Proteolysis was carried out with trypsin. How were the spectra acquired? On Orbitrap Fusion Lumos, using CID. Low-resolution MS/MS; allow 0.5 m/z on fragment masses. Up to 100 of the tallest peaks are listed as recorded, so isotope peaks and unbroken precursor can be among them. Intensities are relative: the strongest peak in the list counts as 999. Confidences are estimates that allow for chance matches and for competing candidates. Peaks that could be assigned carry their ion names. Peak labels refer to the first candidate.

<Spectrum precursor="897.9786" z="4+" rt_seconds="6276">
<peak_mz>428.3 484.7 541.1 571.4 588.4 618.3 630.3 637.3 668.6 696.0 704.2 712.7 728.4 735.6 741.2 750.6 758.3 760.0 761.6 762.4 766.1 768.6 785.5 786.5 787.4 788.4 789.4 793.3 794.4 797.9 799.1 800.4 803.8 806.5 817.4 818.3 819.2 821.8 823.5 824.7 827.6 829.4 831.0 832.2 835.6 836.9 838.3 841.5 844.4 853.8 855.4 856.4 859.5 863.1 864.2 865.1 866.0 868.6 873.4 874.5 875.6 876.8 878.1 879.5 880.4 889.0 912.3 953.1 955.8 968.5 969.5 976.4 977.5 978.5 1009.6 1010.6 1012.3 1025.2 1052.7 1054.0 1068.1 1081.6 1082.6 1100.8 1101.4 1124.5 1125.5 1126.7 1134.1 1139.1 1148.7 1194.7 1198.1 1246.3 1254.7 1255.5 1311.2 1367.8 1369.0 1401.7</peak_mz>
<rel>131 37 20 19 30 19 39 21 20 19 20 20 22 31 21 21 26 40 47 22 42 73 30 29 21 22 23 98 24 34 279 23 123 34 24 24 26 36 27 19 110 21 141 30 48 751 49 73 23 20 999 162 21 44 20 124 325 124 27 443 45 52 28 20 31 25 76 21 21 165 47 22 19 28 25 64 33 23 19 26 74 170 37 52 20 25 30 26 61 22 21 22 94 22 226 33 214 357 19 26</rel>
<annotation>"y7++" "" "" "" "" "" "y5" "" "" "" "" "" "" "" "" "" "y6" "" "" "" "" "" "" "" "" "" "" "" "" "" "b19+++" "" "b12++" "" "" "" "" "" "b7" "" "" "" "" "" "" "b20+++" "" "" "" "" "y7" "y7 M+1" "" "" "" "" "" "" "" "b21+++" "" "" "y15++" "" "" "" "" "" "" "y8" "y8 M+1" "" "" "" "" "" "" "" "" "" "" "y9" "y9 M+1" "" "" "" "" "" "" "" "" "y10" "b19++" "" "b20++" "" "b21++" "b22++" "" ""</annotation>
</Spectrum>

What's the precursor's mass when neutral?
With 1.00728 as the proton mass, (m/z − 1.00728) × 4 = 3587.885 Da.

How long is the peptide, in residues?
Number of residues: 29.

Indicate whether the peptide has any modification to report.
Yep: carbamidomethylation on C3, a TMT 6/10/11-plex tag on K10 and carbamidomethylation on C18.

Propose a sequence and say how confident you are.
1) VIC(cam)ILSHPIK(tmt)NTNDANSC(cam)QIIIPQNQVNR (99%)